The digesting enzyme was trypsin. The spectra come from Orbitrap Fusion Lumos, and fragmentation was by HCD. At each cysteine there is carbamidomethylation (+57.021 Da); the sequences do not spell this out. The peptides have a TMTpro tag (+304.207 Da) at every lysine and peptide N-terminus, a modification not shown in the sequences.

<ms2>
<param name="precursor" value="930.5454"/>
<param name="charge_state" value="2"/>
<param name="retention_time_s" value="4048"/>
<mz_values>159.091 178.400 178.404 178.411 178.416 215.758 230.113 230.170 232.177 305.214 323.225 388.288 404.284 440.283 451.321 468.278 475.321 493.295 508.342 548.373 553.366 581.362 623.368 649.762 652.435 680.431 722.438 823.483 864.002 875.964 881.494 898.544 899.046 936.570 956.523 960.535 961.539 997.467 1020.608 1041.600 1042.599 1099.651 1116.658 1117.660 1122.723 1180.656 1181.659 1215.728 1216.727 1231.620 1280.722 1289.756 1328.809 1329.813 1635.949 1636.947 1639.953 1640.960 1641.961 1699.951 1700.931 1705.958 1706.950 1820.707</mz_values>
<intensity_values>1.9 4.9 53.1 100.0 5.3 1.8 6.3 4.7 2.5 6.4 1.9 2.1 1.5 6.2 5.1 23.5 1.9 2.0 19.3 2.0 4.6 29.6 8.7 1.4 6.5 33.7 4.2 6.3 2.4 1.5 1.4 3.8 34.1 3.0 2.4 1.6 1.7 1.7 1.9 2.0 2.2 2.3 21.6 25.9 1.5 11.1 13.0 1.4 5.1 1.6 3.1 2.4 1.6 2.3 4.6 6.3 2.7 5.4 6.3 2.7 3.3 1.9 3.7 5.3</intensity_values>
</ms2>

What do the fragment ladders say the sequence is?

The precursor's neutral mass is 1859.076 Da, given m/z 930.5454 and charge 2+.

y series | from C-terminus | start H2O + H+ (19.018):
y1 451.321: +432.303 = K(+304.21)
y2 508.342: +57.021 = G
y3 623.368: +115.026 = D
y4 722.438: +99.070 = V
y5 823.483: +101.045 = T
y6 936.570: +113.087 = L/I
y8 1180.656: +244.086 = perhaps D + E, or M(+15.99) + P (order unknown)
Step from the final y ion to the whole peptide (MH+): 679.43 = an unassigned stretch

For the b series, read from the N-terminus and start from a proton (1.007):
b1 468.278: +467.271 = Y with the terminal +304.21
b2 581.362: +113.084 = L/I
b3 680.431: +99.069 = V

Result: YLV(244.086 Da)LTVDGK, incomplete where a mass is shown. Each L may be isoleucine.

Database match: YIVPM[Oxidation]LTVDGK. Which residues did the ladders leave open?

244.086 Da is PM[Oxidation], whose residues add up to 244.088.
Peptide mass: 1859.072 Da (calculated).

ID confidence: 99%
Peak identities:
whole tag: 305.214
a1: 440.283
y1: 451.321
b1: 468.278
y2: 508.342
a2: 553.366
b2: 581.362
y3: 623.368
a3: 652.435
b3: 680.431
y4: 722.438
y5: 823.483
prec-64^2+: 898.544
y6: 936.570
y8-64: 1116.658
y8-64 iso1: 1117.660
y8: 1180.656
y8 iso1: 1181.659
y9-64: 1215.728
y10-64: 1328.809
y10-64 iso1: 1329.813